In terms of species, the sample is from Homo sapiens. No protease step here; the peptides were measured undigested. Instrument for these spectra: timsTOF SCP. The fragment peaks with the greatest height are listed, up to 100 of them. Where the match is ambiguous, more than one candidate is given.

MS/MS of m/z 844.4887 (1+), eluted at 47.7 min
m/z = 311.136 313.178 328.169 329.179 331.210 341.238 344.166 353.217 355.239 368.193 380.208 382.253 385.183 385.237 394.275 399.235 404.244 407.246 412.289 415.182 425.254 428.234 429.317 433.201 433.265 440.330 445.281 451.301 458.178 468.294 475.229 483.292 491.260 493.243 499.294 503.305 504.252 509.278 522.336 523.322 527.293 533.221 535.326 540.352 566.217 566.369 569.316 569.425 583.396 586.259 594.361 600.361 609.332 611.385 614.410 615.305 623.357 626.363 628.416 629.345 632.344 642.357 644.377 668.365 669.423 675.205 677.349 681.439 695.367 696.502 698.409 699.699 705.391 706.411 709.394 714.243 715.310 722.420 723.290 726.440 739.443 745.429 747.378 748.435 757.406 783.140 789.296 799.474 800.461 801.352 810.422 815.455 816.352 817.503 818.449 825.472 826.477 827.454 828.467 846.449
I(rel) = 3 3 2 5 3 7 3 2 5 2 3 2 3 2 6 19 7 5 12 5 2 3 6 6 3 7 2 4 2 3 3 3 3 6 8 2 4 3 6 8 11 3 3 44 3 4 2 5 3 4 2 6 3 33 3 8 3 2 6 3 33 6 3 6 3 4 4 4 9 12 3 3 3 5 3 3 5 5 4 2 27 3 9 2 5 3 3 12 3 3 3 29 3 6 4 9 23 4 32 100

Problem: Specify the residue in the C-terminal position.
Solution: S = serine.

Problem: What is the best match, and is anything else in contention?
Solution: VLKAQAQS (confidence 99%)

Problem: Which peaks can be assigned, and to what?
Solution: 433.201 = y4; 504.252 = y5; 632.344 = y6; 745.429 = y7; 412.289 = b4; 540.352 = b5; 611.385 = b6; 739.443 = b7; 415.182 = y4-H2O; 615.305 = y6-NH3; 394.275 = b4-H2O; 522.336 = b5-H2O; 523.322 = b5-NH3; 594.361 = b6-NH3; 722.420 = b7-NH3; 583.396 = a6; 826.477 = prec-H2O; 827.454 = prec-NH3; 399.235 = int. KAQA

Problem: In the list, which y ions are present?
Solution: y4, y5, y6 and y7.